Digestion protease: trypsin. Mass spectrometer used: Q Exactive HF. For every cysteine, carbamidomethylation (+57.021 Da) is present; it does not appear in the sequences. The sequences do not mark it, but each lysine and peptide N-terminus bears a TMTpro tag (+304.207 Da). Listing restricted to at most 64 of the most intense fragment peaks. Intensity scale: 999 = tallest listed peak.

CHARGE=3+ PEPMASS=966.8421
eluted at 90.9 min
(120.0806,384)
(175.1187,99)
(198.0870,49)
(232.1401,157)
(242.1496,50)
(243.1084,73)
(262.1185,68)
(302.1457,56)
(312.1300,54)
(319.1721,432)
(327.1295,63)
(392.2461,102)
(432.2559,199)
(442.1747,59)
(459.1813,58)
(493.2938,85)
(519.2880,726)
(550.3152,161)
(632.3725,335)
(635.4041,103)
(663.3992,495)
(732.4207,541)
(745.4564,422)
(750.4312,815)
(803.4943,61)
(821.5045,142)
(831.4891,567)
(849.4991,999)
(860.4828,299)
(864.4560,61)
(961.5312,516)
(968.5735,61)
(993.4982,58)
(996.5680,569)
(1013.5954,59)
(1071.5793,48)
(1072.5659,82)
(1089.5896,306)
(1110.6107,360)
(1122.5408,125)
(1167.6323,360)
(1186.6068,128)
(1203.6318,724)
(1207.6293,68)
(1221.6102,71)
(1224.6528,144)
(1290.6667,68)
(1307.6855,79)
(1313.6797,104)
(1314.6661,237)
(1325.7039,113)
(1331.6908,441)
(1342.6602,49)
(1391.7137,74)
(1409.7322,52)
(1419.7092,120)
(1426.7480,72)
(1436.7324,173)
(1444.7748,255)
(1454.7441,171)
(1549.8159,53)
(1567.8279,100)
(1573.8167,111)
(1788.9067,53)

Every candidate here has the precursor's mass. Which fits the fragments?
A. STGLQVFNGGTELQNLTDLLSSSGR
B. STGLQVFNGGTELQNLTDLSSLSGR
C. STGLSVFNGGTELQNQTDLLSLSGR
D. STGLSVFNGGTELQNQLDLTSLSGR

The answer is C.

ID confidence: almost certain, 99%
Peak annotations: F immonium = 120.0806; y1 = 175.1187; y2 = 232.1401; LQ internal = 242.1496; QN internal = 243.1084; FN internal = 262.1185; y3-NH3 = 302.1457; y3 = 319.1721; b1 = 392.2461; y4 = 432.2559; NQTD internal = 459.1813; b2 = 493.2938; y5 = 519.2880; b3 = 550.3152; y6 = 632.3725; a4 = 635.4041; b4 = 663.3992; b5-H2O = 732.4207; y7 = 745.4564; b5 = 750.4312; a6 = 821.5045; b6-H2O = 831.4891; b6 = 849.4991; y8 = 860.4828; y9 = 961.5312; a7 = 968.5735; b7 = 996.5680; y10-H2O = 1071.5793; y10-NH3 = 1072.5659; y10 = 1089.5896; b8 = 1110.6107; b9 = 1167.6323; y11-NH3 = 1186.6068; y11 = 1203.6318; b10-NH3 = 1207.6293; b10 = 1224.6528; b11-H2O = 1307.6855; y12-H2O = 1313.6797; y12-NH3 = 1314.6661; b11 = 1325.7039; y12 = 1331.6908; a12 = 1426.7480; b12-H2O = 1436.7324; y13 = 1444.7748; b12 = 1454.7441; b13-H2O = 1549.8159; b13 = 1567.8279; y14 = 1573.8167; y17 = 1788.9067